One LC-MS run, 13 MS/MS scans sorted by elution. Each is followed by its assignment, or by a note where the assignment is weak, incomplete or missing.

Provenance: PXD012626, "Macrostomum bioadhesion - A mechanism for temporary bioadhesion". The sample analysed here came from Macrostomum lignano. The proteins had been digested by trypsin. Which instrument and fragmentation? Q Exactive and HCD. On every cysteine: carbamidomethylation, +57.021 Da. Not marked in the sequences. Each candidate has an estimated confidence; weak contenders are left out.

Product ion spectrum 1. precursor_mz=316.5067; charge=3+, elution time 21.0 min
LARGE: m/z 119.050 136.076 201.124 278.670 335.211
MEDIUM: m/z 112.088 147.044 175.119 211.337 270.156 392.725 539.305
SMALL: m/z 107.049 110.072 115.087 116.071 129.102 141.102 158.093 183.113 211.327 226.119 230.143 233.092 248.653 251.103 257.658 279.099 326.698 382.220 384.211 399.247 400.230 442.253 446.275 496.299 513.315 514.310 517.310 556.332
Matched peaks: y(1) (175.119), y(3)++ (230.143), y(4) (556.332), y(4)++ (278.670), y(5)++ (335.211), y(6)++ (392.725), b(2) (279.099), y(1)-NH3 (158.093), y(3)-NH3 (442.253), y(4)-NH3 (539.305), y(4)-NH3++ (270.156), y(5)-NH3++ (326.698), y(6)-NH3++ (384.211), a(2) (251.103), int. PQ (226.119), int. PQR (382.220), immonium R-NH3 (112.088), immonium Y (136.076)
Match: YDLPQRR
Conf.: 0.99

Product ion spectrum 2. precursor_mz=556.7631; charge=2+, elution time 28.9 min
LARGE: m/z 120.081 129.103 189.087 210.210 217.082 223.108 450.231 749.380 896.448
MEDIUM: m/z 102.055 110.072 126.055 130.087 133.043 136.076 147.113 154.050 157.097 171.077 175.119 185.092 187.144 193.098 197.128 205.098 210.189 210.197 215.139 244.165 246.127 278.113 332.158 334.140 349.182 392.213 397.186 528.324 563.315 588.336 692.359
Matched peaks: y(1) (175.119), y(3) (349.182), y(4) (450.231), y(5) (563.315), y(6) (692.359), y(7) (749.380), y(8) (896.448), b(2) (217.082), y(3)-NH3 (332.158), a(2) (189.087), int. IT-CO (187.144), int. IT-H2O (197.128), int. FG (205.098), int. IT (215.139), int. EFG (334.140), immonium E (102.055), immonium F (120.081)
Match: SEFGEITSSR
Conf.: 0.99

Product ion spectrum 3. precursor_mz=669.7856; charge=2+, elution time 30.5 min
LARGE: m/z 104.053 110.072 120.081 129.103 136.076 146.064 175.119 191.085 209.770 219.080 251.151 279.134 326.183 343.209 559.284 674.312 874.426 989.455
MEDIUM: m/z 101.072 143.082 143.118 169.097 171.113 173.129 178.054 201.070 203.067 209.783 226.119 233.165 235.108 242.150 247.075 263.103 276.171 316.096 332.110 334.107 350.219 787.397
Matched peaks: y(3) (343.209), y(5) (559.284), y(6) (674.312), y(7) (787.397), y(8) (874.426), y(9) (989.455), b(2) (219.080), y(3)-NH3 (326.183), b(2)-H2O (201.070), b(3)-H2O (332.110), a(2) (191.085), int. DS (203.067), int. MD (247.075), int. SMD-H2O (316.096), int. SMD (334.107), immonium M (104.053)
Match: MSMDSIDSEPRA
Conf.: 0.99

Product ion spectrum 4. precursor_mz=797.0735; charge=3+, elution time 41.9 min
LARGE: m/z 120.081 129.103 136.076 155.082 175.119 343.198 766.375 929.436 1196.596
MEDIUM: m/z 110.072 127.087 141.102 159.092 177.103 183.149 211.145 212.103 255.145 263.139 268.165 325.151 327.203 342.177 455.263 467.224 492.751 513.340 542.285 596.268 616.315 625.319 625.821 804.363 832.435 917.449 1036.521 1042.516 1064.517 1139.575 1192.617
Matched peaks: y(1) (175.119), y(3) (467.224), y(4) (596.268), y(6) (766.375), y(7) (929.436), y(8) (1042.516), y(9) (1139.575), y(10) (1196.596), b(7) (804.363), b(8) (917.449), b(9) (1064.517), b(10) (1192.617), b(11)++ (625.319), b(11)-H2O++ (616.315), a(2) (177.103), a(9) (1036.521), int. GP-CO (127.087), int. GP (155.082), int. PI-CO (183.149), int. PI (211.145), int. GPI (268.165), immonium F (120.081), immonium Y (136.076), b(11)++ isotope (625.821)
Match: GFGERQELFKGPIYGIEYER selected as M+1
Conf.: 0.99

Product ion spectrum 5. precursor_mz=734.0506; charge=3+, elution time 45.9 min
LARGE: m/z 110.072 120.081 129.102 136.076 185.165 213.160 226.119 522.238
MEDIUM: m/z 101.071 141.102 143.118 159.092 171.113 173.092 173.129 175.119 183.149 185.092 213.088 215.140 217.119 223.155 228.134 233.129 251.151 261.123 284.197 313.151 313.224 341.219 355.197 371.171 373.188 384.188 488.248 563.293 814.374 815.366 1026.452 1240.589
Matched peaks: y(1) (175.119), y(4) (488.248), y(6) (814.374), y(8) (1026.452), y(10) (1240.589), b(2) (213.160), b(3) (284.197), y(3)-NH3 (384.188), a(2) (185.165), int. VA-CO (143.118), int. VA (171.113), int. PS (185.092), int. PD (213.088), int. IT (215.140), int. IH-CO (223.155), int. IH (251.151), int. PSAG (313.151), int. VAPS (355.197), int. PSAGIH (563.293), immonium H (110.072), immonium Y (136.076)
Match: IVAPSAGIHITLPDYYSPER selected as M+1
Conf.: 0.85
Other contenders: anything else - 0.15

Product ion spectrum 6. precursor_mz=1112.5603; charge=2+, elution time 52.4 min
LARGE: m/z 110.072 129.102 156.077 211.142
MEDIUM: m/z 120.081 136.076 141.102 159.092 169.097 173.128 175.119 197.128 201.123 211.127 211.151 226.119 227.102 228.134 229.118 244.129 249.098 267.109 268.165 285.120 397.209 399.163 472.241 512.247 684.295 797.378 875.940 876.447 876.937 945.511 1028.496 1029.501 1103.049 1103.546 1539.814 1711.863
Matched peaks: y(1) (156.077), y(2) (285.120), y(3) (399.163), y(4) (512.247), y(6) (684.295), y(7) (797.378), y(16)++ (875.940), b(2) (229.118), b(4) (472.241), b(9) (1028.496), y(2)-H2O (267.109), a(2) (201.123), parent-NH3++ (1103.049), int. LN (228.134), int. KD (244.129), immonium H (110.072), y(16)++ isotope (876.447), b(9) isotope (1029.501), parent-NH3++ isotope (1103.546)
Match: DIKDGVREDVGQLLGDLNEH selected as M+2
Conf.: 0.90

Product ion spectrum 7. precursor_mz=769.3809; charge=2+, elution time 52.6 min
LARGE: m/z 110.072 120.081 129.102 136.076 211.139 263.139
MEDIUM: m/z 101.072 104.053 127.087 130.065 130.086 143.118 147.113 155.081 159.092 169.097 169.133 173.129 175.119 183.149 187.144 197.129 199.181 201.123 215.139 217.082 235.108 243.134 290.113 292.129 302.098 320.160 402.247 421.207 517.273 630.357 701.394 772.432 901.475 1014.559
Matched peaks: y(1) (175.119), y(3) (402.247), y(4) (517.273), y(5) (630.357), y(6) (701.394), y(7) (772.432), y(8) (901.475), y(9) (1014.559), b(3)-H2O (290.113), immonium Y (136.076)
Match: GSYSELEAALDNLR
Conf.: 0.99

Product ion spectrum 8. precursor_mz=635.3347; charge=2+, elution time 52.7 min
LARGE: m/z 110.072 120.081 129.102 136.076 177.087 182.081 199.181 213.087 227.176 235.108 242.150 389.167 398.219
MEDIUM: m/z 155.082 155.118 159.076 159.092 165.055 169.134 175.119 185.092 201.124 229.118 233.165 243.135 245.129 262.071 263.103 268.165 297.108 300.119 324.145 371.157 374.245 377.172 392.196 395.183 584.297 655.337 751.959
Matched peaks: y(2) (177.087), y(4) (389.167), b(2) (227.176), b(3) (374.245), y(2)-H2O (159.076), y(4)-H2O (371.157), a(2) (199.181), int. PDS (300.119), int. HWA (395.183), int. FIH (398.219), int. FIHW (584.297), immonium H (110.072), immonium F (120.081), immonium W (159.092)
Match: LLFIHWAPDSA
Conf.: 0.45
Other contenders: anything else - 0.55

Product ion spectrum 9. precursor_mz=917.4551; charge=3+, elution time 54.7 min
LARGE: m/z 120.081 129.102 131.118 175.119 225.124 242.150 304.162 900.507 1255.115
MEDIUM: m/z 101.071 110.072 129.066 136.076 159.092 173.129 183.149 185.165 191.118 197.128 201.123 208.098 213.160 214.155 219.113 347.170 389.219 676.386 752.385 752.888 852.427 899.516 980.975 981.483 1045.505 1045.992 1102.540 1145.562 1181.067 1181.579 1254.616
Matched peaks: y(1) (175.119), y(2) (304.162), y(11)++ (752.385), y(13)++ (852.427), y(15)++ (980.975), y(16)++ (1045.505), y(18)++ (1145.562), y(19)++ (1181.067), y(20)++ (1254.616), b(2) (242.150), b(3) (389.219), b(18)++ (1102.540), y(3)-H2O++ (208.098), b(2)-NH3 (225.124), a(2) (214.155), int. SL-CO (173.129), int. FA-CO (191.118), int. SL (201.123), int. FA (219.113), int. QFA (347.170), immonium Q (101.071), immonium H (110.072), immonium F (120.081), y(11)++ isotope (752.888), y(15)++ isotope (981.483), y(19)++ isotope (1181.579), y(20)++ isotope (1255.115)
Match: LQFASLEQEAEFFRELHQLEER selected as M+1
Conf.: 0.85
Other contenders: anything else - 0.15

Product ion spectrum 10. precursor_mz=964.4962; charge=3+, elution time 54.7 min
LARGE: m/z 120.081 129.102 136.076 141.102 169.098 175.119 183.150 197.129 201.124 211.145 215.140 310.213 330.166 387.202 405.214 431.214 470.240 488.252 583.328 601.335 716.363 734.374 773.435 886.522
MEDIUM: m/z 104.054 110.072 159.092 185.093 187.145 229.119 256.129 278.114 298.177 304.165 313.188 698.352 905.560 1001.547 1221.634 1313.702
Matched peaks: y(1) (175.119), y(7) (773.435), y(8) (886.522), y(9) (1001.547), y(11) (1221.634), b(8) (905.560), b(10)-H2O++ (583.328), int. PAS (256.129), int. LPV (310.213), immonium M (104.054), immonium Y (136.076)
Match: QSPRPIILYN(deam)MPASTGYDLPVSLMAR
Conf.: 0.40
Other contenders: QSPRPIILYNMPASTGYDLPVSLMAR selected as M+1 - 0.20; anything else - 0.40

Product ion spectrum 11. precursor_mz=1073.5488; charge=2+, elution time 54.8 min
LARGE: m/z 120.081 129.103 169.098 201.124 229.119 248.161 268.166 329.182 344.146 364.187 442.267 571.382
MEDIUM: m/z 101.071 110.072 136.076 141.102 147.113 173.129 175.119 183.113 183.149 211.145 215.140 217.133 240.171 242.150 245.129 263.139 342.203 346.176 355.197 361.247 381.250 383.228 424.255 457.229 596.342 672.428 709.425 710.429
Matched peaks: y(1) (147.113), y(2) (248.161), y(3) (361.247), y(5) (571.382), y(6) (672.428), b(2) (229.119), b(3) (342.203), b(4) (457.229), y(1)-H2O (129.103), a(2) (201.124), int. LDD (344.146), int. ATPL (383.228), immonium Q (101.071)
Match: DLLDDLTQSTDGQATPLITK selected as M+1
Conf.: 0.90

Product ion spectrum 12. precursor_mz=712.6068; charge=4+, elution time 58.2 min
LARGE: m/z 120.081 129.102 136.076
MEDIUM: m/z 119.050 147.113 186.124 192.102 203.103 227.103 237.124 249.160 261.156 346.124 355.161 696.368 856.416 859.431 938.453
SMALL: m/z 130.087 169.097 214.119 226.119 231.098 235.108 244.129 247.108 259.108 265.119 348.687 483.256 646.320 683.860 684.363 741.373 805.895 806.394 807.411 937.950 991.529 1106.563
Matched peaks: y(1) (147.113), y(2) (261.156), y(6) (807.411), y(8) (991.529), y(9) (1106.563), y(11)++ (683.860), y(12)++ (741.373), y(13)++ (805.895), y(14)++ (856.416), y(15)++ (937.950), b(2) (214.119), b(6) (696.368), b(6)++ (348.687), b(7) (859.431), y(1)-H2O (129.102), y(1)-NH3 (130.087), y(2)-NH3 (244.129), a(2) (186.124), int. TE-CO (203.103), int. PE (227.103), int. TE (231.098), int. YT-CO (237.124), int. YT-H2O (247.108), int. YT (265.119), int. TED (346.124), int. PEQ (355.161), int. KPEQ (483.256), immonium F (120.081), immonium Y (136.076), y(11)++ isotope (684.363), y(13)++ isotope (806.394), y(15)++ isotope (938.453)
Match: NVKPEQYLYTEDFLDAIRDQFNK selected as M+1
Conf.: 0.99

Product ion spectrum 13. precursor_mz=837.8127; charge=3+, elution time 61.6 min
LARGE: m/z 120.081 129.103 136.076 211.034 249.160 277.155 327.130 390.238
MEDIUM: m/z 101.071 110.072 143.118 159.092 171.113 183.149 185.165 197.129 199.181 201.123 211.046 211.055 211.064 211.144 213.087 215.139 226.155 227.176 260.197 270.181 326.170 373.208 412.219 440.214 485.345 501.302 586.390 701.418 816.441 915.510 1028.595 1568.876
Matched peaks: y(2) (260.197), y(4) (485.345), y(5) (586.390), y(6) (701.418), y(7) (816.441), y(8) (915.510), y(9) (1028.595), b(2) (277.155), b(3) (390.238), y(1)-H2O (129.103), a(2) (249.160), int. LP-CO (183.149), int. TL-H2O (197.129), int. II-CO (199.181), int. LP (211.144), int. PD (213.087), int. TL (215.139), int. PK (226.155), int. II (227.176), int. LPD (326.170), int. PDN (327.130), int. LPDN (440.214), immonium Y (136.076)
Match: YIILPDNLPLDTLLVDDTPKIK selected as M+2
Conf.: 0.90